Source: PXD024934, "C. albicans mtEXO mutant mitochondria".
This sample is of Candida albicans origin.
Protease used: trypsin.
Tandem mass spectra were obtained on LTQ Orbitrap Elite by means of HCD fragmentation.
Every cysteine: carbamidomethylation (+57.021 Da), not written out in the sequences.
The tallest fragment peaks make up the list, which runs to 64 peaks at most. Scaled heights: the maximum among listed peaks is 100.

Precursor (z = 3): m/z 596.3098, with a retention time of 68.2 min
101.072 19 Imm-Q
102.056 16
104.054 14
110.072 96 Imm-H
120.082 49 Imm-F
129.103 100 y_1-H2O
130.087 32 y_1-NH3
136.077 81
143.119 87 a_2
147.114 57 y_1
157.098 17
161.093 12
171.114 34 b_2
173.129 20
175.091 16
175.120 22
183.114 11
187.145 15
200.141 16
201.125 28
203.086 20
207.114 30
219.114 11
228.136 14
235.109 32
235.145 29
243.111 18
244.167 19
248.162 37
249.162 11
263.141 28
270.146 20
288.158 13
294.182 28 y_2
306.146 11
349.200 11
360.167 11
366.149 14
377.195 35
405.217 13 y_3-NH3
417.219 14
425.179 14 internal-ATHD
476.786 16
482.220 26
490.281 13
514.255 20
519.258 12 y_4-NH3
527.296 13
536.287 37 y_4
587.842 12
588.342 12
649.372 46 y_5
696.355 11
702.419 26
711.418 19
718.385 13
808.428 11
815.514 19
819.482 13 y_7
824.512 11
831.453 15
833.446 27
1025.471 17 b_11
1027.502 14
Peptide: AVATHDASTNGLINQFK (90%)
Modifications: none
Calculated mass: 1785.9010 Da
Error: +3.7 ppm
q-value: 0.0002
Protein match: Glucose-6-phosphate isomerase (PGI1, P83780)
Precursor neutral mass: 1785.908 Da